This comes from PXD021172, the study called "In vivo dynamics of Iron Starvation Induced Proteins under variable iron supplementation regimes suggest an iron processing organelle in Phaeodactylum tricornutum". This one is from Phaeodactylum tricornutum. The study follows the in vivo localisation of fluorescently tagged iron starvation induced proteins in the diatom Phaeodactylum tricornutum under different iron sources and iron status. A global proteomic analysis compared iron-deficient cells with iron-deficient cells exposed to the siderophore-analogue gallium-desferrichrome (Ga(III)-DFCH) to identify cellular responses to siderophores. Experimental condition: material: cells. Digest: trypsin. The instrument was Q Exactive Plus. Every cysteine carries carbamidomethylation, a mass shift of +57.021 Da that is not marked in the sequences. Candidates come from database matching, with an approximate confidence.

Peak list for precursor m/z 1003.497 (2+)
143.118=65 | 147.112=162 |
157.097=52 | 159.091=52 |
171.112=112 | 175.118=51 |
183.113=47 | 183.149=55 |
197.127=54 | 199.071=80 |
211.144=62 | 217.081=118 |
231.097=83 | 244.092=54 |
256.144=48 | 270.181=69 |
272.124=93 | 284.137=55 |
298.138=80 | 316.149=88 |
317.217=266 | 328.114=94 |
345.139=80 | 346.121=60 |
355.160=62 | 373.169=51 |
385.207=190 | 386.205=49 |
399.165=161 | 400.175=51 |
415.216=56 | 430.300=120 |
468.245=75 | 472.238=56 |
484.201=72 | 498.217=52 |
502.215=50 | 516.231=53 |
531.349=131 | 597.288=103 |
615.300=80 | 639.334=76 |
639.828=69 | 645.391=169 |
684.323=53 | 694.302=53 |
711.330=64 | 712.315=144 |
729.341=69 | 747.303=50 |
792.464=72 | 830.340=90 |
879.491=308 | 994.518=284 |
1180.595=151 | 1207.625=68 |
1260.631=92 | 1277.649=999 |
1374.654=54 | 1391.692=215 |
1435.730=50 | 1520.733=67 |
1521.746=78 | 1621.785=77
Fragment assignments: y11 1277.649, y8 879.491, y9 994.518, y3 317.217, y12 1391.692, b4 385.207, y6 645.391, y1 147.112, int. PWD 399.165, y10 1180.595, b7-NH3 712.315, y5 531.349, y4 430.300, int. DT 217.081, b2 171.112, b6-H2O 597.288, int. DTE-H2O 328.114, int. GVD 272.124, y11-NH3 1260.631, int. VDT 316.149, int. TE 231.097, int. TEN 345.139, int. DT-H2O 199.071, b6 615.300, int. VDT-H2O 298.138, y13 13C 1521.746, y14 1621.785, y11^2+ 639.334, b5-H2O 468.245, y7 792.464, b3 270.181, b7 729.341, y13 1520.733, a2 143.118, b7-H2O 711.330, int. DTE 346.121, int. PW 284.137, int. EN 244.092, y12-NH3 1374.654, imm W 159.091, int. GV 157.097, int. GVDT 373.169, int. PWDSFN 747.303, int. NTLG 386.205, int. PW-CO 256.144
First choice: LGVDTENPWDSFNTLGIK - confident
PTMs: none; Formula: C90H136N22O30; Explained intensity: 84%; Cleavages seen: 15 of 17; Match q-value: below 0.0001; Protein match: Prolyl 4-hydroxylase alpha subunit domain-containing protein (PHATRDRAFT_42426, B7FR90); Taxon: Phaeodactylum tricornutum; Observed mass: 2004.979 Da; Order not shown by the fragments: L1-G2, G16-I17